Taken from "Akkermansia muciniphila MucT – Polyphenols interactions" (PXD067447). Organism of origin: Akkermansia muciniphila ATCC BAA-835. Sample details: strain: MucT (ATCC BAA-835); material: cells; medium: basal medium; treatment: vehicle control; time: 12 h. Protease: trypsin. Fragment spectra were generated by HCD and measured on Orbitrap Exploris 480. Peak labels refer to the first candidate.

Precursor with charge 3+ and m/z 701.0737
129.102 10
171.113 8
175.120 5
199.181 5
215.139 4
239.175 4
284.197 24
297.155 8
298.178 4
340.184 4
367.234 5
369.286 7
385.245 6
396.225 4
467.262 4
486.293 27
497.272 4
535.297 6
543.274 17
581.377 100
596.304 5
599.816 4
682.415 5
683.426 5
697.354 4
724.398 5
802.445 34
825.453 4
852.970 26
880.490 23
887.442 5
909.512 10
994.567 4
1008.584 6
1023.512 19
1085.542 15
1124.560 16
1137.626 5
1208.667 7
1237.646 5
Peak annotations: b2 (171.11) | y1 (175.12) | int. IT (215.14) | b3 (284.20) | int. PAQ (297.16) | int. GLIT (385.25) | int. PAQV (396.23) | int. PAQVA (467.26) | y5 (581.38) | int. PAQVAE (596.30) | y15²⁺ (802.45) | y16²⁺ (852.97) | y8 (880.49) | y17²⁺ (909.51) | y19²⁺ (994.57) | y9 (1008.58) | y10 (1137.63) | y11 (1208.67)
ID: LGLITPAQVAEKPSDPPIVR 0.99
Modified residues: none; Molecular formula: C95H161N25O28; Error: +2.4 ppm; Explained intensity: 61%; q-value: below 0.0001; Neutral mass: 2100.199 Da; Stretches of unproven order: P6-V9, P13-D15, P16-V19